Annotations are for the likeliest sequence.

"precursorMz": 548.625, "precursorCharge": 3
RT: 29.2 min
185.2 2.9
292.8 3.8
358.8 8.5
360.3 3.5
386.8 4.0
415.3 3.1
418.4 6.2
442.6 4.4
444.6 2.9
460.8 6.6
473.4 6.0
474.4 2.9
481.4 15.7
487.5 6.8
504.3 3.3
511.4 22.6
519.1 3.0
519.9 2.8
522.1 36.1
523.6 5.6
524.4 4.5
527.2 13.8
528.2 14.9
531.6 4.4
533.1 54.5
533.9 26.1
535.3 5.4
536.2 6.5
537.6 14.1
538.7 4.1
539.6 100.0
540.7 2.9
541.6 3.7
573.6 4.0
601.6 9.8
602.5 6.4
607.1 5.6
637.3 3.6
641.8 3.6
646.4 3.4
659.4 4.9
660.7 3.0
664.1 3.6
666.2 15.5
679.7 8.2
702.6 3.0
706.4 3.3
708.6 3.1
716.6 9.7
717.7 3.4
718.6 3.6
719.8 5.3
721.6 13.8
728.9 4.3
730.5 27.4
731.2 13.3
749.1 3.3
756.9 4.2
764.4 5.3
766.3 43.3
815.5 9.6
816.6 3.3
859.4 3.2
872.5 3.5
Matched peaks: y2 = 360.3; y3 = 473.4; y4 = 601.6; y5 = 716.6; y5²⁺ = 358.8; y6²⁺ = 415.3; y10²⁺ = 666.2; y11²⁺ = 730.5; y12²⁺ = 766.3; y12³⁺ = 511.4; b2 = 185.2; b7 = 815.5; b9²⁺ = 522.1; y11-H2O²⁺ = 721.6; y5 13C = 717.7; b7 13C = 816.6
Interpretation: IAEKDEEIDQLK[+57.0215]R
Match probability: 0.70
Not ruled out: something else - 0.30

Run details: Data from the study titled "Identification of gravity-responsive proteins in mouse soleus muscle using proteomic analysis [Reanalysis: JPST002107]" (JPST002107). Sample origin: Mus musculus. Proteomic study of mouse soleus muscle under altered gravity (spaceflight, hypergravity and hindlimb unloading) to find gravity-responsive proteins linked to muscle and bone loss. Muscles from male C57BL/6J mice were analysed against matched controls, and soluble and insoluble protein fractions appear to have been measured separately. Sample conditions: strain: C57BL/6J; material: soleus muscle; treatment: hindlimb unloading. For digestion, trypsin was used. Data were collected on LTQ Orbitrap Elite. Expect fragment mass errors of up to 0.5 m/z.